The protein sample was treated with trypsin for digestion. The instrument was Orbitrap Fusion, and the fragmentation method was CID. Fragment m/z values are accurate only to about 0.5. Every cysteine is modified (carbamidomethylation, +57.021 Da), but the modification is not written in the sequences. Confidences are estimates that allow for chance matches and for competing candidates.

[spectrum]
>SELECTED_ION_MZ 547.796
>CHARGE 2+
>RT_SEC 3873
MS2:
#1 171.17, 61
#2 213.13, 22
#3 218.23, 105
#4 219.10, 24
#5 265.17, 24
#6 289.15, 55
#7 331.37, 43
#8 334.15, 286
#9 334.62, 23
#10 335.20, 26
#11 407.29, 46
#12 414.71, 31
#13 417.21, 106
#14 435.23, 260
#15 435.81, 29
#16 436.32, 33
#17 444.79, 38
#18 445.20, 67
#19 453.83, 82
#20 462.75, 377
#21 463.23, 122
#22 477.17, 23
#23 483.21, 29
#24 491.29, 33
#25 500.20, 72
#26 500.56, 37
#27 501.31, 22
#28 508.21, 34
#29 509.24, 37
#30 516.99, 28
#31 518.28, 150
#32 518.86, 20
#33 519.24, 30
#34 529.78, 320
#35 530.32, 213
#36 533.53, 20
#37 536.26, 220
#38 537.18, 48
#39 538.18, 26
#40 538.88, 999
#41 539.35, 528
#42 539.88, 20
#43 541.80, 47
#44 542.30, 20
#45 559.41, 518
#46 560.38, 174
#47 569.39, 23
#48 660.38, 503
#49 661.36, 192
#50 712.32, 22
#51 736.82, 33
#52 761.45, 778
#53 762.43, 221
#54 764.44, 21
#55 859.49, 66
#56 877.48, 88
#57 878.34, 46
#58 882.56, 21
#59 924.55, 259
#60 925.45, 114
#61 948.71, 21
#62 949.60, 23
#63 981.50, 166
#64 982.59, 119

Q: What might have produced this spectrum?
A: LGYTTPMIAK
Conf.: 99%

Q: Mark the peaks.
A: 218.23 y2, 331.37 y3, 559.41 y5, 660.38 y6, 761.45 y7, 924.55 y8, 462.75 y8^2, 981.50 y9, 491.29 y9^2, 171.17 b2, 334.15 b3, 435.23 b4, 536.26 b5, 764.44 b7, 877.48 b8, 445.20 y4-NH3, 542.30 y5-NH3, 453.83 y8-H2O^2, 417.21 b4-H2O, 518.28 b5-H2O, 859.49 b8-H2O, 407.29 a4, 538.88 parent-H2O^2, 537.18 b5+i, 560.38 y5+i, 661.36 y6+i, 762.43 y7+i, 878.34 b8+i, 925.45 y8+i, 982.59 y9+i

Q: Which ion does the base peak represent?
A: The annotation at m/z 538.88 is parent-H2O^2, which stands for the whole peptide after loss of water.